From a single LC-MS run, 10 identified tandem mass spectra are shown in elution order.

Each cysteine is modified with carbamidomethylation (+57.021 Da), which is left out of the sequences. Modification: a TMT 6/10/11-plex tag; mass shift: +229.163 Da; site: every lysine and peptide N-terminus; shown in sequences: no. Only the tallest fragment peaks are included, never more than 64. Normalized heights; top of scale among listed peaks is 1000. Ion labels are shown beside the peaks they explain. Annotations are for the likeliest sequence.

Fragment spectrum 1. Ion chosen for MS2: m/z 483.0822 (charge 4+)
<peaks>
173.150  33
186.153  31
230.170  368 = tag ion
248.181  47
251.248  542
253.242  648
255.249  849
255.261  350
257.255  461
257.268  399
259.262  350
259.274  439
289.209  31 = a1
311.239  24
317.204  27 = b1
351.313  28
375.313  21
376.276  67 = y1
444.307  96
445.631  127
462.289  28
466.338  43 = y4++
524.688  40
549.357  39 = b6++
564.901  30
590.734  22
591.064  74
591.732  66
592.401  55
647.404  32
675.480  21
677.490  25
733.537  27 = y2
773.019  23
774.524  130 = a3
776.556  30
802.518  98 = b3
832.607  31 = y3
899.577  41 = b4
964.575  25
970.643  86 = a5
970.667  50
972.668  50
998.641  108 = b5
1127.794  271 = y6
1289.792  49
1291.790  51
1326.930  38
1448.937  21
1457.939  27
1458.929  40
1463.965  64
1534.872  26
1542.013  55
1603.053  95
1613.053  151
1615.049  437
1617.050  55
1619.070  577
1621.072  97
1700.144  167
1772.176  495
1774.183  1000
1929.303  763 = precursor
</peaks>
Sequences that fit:
#1 SQKPVVVKK | high
Precursor error: +2.0 ppm | Protein: Large ribosomal subunit protein eL28 (A0A3Q2DKE8) | Organism: Cyprinodon variegatus | Precursor neutral mass: 1928.300 Da

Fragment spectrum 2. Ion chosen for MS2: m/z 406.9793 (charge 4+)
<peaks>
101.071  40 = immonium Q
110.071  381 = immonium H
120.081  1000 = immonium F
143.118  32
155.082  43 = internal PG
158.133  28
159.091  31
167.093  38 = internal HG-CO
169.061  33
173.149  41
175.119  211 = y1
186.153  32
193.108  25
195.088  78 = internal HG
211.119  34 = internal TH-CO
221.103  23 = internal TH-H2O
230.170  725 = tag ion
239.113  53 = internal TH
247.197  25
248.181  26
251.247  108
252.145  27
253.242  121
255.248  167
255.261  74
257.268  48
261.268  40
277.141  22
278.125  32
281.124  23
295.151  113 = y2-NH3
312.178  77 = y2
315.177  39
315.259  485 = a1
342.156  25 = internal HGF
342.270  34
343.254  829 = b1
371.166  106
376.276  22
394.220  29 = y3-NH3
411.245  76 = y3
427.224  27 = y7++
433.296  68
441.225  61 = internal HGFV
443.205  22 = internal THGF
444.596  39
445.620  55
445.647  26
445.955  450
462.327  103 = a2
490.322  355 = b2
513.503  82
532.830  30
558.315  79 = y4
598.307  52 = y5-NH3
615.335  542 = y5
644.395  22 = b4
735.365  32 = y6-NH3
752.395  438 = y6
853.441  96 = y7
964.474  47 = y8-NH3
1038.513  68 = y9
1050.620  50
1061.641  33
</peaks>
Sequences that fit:
#1 IFPGQTHGFVHR | very high
Precursor error: +2.7 ppm | Protein: Carboxymethylenebutenolidase homolog (A0A3Q2DTG9) | Organism: Cyprinodon variegatus | Precursor neutral mass: 1623.888 Da

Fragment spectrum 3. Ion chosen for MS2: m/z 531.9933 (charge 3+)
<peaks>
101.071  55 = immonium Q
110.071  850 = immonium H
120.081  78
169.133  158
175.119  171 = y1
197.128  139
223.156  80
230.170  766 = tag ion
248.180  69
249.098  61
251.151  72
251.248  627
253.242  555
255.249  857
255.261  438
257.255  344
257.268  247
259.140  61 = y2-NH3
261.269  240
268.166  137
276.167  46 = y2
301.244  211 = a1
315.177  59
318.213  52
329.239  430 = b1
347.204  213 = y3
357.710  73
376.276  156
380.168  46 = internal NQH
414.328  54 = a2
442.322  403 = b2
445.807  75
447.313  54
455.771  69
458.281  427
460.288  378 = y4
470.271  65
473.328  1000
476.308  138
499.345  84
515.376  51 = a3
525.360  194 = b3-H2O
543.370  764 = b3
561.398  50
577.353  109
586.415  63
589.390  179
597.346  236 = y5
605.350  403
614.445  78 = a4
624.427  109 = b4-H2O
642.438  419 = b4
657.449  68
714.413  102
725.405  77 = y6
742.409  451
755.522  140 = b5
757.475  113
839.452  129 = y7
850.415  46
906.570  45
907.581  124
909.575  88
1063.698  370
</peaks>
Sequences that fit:
#1 VLTVLNQHLATR | very high
Precursor error: +1.0 ppm | Protein: Eukaryotic translation elongation factor 1 gamma (A0A3Q2GQB4) | Organism: Cyprinodon variegatus | Precursor neutral mass: 1592.958 Da

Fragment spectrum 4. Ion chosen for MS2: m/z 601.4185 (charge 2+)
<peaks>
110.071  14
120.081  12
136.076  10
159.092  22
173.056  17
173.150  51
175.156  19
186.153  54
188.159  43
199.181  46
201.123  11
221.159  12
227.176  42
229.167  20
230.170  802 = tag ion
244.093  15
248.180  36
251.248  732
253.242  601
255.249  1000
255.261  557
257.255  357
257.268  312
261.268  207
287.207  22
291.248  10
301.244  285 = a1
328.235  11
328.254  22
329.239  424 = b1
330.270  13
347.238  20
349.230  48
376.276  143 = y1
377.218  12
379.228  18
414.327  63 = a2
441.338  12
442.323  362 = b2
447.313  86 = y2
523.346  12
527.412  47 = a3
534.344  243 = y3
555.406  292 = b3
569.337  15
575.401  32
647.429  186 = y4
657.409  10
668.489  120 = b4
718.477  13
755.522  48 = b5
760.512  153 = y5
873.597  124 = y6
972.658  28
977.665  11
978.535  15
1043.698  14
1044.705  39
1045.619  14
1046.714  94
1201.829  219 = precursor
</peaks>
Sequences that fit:
#1 VIIISAK | very high
Precursor error: +1.1 ppm | Precursor neutral mass: 1200.822 Da

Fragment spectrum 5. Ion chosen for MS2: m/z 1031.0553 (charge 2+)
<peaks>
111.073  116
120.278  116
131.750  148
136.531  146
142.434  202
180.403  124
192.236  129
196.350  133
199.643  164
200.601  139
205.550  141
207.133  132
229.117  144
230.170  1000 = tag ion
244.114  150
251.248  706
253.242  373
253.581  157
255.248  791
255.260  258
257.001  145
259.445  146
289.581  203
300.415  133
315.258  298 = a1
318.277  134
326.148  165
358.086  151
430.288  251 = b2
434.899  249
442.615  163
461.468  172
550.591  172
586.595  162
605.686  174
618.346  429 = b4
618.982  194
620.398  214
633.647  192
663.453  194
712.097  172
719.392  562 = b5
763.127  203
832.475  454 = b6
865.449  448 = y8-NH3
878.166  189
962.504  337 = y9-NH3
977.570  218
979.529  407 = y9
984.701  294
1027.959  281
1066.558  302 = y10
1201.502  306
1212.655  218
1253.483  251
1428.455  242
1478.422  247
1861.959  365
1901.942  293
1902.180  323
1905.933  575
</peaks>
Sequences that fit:
#1 LSGMTLYSPPPTNLQGR | high
Precursor error: +1.6 ppm | Precursor neutral mass: 2060.096 Da

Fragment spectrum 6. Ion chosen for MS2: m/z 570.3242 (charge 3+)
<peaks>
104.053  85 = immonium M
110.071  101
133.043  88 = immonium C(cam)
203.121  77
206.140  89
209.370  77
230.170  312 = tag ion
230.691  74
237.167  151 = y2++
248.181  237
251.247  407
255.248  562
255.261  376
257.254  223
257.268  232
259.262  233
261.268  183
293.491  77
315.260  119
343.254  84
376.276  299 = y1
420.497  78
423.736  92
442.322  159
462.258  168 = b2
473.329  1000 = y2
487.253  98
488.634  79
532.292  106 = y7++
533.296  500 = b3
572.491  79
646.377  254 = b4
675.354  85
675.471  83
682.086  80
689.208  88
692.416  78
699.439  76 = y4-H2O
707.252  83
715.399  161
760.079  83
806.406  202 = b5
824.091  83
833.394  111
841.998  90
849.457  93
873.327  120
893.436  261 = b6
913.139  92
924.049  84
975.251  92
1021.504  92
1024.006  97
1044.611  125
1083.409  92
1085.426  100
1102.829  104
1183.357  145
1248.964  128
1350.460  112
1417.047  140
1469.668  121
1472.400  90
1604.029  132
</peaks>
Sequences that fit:
#1 TMALCSVMLPK | very high
Precursor error: +1.0 ppm | Protein: S-methyl-5'-thioadenosine phosphorylase (MTAP, A0A3Q2G5P3) | Organism: Cyprinodon variegatus | Precursor neutral mass: 1707.951 Da

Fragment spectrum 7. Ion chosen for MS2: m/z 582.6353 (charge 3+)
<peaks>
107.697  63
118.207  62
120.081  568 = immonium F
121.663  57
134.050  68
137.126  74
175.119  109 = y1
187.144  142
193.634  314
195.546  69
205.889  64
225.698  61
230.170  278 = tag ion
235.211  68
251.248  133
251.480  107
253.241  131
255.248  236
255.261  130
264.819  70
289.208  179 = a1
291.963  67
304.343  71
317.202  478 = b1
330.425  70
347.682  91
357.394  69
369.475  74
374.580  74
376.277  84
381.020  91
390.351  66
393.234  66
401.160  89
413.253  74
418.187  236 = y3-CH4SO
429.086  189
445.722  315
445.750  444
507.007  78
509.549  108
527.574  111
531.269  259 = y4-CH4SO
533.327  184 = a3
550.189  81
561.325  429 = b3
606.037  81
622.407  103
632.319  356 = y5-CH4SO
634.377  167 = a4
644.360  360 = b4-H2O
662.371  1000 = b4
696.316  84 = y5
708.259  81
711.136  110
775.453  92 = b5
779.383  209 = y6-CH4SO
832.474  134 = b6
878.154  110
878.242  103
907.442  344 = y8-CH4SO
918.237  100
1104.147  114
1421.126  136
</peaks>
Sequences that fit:
#1 SPFTLGAFTLCM[+15.9949]R | very high
Precursor error: -0.2 ppm | Precursor neutral mass: 1744.884 Da

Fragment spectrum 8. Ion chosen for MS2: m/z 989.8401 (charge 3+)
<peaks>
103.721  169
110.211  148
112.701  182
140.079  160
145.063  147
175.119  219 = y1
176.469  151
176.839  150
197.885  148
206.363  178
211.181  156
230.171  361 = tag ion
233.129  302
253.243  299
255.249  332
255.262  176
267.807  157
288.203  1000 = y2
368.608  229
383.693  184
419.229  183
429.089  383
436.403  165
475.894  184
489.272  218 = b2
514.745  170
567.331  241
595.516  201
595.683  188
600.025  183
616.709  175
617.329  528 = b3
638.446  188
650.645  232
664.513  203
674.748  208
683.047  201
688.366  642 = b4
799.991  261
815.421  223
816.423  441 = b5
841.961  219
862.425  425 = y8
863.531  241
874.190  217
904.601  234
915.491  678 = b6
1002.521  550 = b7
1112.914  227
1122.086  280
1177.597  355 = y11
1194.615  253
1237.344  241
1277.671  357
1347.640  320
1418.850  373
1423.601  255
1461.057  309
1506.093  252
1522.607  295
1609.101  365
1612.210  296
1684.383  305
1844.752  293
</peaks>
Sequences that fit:
#1 QMQAQVSPYTDNVVTTIAESTADLR | high
Precursor error: +4.3 ppm | Protein: Apolipoprotein A-Ib (A0A3Q2D4Y7) | Organism: Cyprinodon variegatus | Precursor neutral mass: 2966.498 Da

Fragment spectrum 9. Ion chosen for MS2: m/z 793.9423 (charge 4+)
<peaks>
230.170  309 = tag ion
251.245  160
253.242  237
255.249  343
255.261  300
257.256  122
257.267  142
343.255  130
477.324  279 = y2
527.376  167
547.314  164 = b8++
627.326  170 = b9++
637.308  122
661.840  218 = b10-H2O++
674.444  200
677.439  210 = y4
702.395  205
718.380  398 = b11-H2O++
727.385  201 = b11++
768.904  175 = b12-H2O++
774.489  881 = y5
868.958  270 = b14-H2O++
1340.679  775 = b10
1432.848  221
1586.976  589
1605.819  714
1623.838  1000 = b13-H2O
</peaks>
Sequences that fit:
#1 GLQVVEHTCSITSLMLGETLPSITK | high
Precursor error: +3.5 ppm | Protein: Methylmalonate-semialdehyde/malonate-semialdehyde dehydrogenase [acylating], mitochondrial (A0A3Q2EJU0) | Organism: Cyprinodon variegatus | Precursor neutral mass: 3171.740 Da

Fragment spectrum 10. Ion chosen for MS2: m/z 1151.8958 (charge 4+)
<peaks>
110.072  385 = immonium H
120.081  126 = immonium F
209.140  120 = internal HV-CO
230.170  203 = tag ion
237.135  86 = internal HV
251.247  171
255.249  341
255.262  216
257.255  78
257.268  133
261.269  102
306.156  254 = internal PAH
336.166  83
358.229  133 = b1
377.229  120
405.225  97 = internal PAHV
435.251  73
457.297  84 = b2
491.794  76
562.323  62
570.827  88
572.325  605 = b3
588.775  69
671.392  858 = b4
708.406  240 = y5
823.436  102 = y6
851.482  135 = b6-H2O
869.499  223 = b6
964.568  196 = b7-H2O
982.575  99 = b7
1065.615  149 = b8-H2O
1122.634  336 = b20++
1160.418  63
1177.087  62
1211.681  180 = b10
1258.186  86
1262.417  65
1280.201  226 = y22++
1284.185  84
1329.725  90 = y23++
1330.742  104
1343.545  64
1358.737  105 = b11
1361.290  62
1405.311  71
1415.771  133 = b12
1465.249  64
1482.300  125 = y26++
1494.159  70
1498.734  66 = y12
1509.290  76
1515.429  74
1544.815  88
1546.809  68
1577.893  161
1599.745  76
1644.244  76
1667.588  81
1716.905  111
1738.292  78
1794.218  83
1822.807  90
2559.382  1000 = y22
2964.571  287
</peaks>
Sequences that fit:
#1 QVDVPTLTGAFGILPAHVPTLQVLRPGVVTVFNDDGSSTK | high
Precursor error: +2.6 ppm | Protein: ATP synthase F(1) complex subunit delta, mitochondrial (A0A3Q2E3D0) | Organism: Cyprinodon variegatus | Precursor neutral mass: 4603.554 Da

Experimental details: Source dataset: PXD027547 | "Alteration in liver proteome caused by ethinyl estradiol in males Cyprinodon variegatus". Origin (species): Cyprinodon variegatus. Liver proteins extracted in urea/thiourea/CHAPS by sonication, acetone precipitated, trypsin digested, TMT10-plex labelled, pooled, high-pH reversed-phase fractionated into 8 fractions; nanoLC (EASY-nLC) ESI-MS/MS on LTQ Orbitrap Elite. Conditions of this sample: run type: fraction series; material: liver; sex: male; TMT mix: 5 ethinyl estradiol 100 ng/L pools and 5 solvent control (DMSO) pools; time: 7 days exposure. Peptides were generated by digestion with trypsin. Measured on LTQ Orbitrap Elite.